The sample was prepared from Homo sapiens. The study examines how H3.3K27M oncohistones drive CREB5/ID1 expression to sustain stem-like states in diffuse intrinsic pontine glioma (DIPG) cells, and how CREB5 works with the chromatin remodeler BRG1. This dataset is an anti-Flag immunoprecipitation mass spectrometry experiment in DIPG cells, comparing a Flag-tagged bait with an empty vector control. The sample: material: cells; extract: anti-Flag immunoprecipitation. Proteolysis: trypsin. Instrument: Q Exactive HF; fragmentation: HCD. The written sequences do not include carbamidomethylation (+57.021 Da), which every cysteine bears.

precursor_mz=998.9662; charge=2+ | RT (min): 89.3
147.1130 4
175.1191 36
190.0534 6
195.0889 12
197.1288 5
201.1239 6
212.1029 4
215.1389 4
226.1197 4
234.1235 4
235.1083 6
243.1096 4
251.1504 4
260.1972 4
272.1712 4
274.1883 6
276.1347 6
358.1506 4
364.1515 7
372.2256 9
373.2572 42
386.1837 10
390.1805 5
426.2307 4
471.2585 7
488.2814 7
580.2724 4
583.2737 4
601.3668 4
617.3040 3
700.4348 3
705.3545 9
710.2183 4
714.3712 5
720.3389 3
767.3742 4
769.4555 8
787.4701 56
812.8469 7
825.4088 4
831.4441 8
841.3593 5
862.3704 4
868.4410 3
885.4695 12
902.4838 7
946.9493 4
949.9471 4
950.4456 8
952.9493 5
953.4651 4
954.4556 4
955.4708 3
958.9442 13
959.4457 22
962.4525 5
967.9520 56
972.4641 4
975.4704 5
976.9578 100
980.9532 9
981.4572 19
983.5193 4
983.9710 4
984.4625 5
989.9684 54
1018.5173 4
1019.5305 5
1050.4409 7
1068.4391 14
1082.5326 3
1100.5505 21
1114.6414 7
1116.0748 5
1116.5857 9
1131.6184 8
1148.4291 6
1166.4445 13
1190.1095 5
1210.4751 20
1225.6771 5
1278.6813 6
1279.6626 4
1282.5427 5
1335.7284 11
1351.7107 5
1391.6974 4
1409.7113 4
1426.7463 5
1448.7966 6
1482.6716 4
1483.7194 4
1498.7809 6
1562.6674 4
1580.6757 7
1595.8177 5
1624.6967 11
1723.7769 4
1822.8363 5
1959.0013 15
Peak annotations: {"787.4701": "y7", "989.9684": "parent-H2O^2", "373.2572": "y3", "175.1191": "y1", "1210.4751": "b11", "885.4695": "y8-NH3", "195.0889": "b2", "1624.6967": "b15", "705.3545": "y13^2", "769.4555": "y7-H2O", "488.2814": "y4", "471.2585": "y4-NH3", "1114.6414": "y10", "902.4838": "y8", "812.8469": "b15^2", "274.1883": "y2", "1822.8363": "b17", "358.1506": "b3", "862.3704": "b16^2", "1723.7769": "b16", "1391.6974": "y13-H2O", "1409.7113": "y13", "601.3668": "y5", "700.4348": "y6"}
Proposed peptide: GHYTEGAELVDSVLDVVR plus a calcium ion in place of two protons (+37.947 Da), site not determined, 0.90